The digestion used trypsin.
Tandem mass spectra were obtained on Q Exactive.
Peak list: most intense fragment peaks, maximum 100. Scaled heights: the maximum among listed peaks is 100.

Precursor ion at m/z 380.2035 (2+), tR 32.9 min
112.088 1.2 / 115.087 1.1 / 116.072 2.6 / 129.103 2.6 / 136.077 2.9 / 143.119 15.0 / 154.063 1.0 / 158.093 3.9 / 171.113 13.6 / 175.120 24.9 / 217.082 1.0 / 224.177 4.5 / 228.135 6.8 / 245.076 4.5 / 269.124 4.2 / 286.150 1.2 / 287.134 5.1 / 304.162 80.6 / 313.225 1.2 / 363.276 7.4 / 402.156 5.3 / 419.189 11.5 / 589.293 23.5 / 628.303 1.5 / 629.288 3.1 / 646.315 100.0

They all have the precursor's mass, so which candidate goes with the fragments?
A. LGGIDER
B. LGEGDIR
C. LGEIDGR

A - LGGIDER. Count of matched b and y ions: 7 for A, 4 for B and 4 for C.

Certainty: 99%
Annotated peaks: {"immonium R-NH3": 112.09, "a2+": 143.12, "y1-NH3+": 158.09, "b2+": 171.11, "y1+": 175.12, "internal DE-CO": 217.08, "b3+": 228.14, "internal DE": 245.08, "y2-H2O+": 286.15, "y2-NH3+": 287.13, "y2+": 304.16, "y3+": 419.19, "y5+": 589.29, "y6-H2O+": 628.30, "y6-NH3+": 629.29, "y6+": 646.32}